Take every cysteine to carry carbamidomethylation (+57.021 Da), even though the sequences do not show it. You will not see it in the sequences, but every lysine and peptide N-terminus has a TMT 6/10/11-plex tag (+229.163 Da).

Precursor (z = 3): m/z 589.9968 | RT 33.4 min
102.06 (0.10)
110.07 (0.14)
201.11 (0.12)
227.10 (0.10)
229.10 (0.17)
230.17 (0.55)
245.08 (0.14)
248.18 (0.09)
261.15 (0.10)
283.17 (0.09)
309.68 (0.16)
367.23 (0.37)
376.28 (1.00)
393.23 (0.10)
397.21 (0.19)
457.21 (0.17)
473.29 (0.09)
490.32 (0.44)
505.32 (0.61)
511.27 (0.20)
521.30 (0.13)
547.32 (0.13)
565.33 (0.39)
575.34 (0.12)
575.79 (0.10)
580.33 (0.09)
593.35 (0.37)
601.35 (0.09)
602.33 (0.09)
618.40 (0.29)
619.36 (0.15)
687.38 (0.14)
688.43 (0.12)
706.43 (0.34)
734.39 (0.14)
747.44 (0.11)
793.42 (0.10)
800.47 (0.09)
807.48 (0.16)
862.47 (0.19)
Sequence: HPTPMLDELEK
Chance of being right: 0.99
Modified residues: only the fixed ones
Theoretical neutral mass: 1766.9643 Da
Share of listed intensity explained: 64%
Cleavages seen: 8 of 10
Taxon: Oceanidesulfovibrio marinus
Precursor neutral mass: 1766.969 Da
Residues whose order the peaks leave open: P2-T3, P4-M5
Annotated peaks:
102.06,immonium E
110.07,immonium H
201.11,int. PM-CO
229.10,int. PM
230.17,whole tag
245.08,int. DE
283.17,b3++
367.23,b1
376.28,y1
397.21,b5++
457.21,int. PMLD
505.32,y2
511.27,b7++
547.32,b3-H2O
565.33,b3
575.79,b8++
602.33,y8++
618.40,y3
747.44,y4
793.42,b5
862.47,y5

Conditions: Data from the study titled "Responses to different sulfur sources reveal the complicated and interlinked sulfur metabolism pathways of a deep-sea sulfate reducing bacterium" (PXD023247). Organism: Oceanidesulfovibrio marinus. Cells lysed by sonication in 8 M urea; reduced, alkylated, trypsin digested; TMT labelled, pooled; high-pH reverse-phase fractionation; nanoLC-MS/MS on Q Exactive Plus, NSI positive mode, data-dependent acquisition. The sample: run type: fraction series; strain: CS1; material: cells. The peptides result from digestion with trypsin. Recorded with HCD fragmentation (instrument: Q Exactive Plus).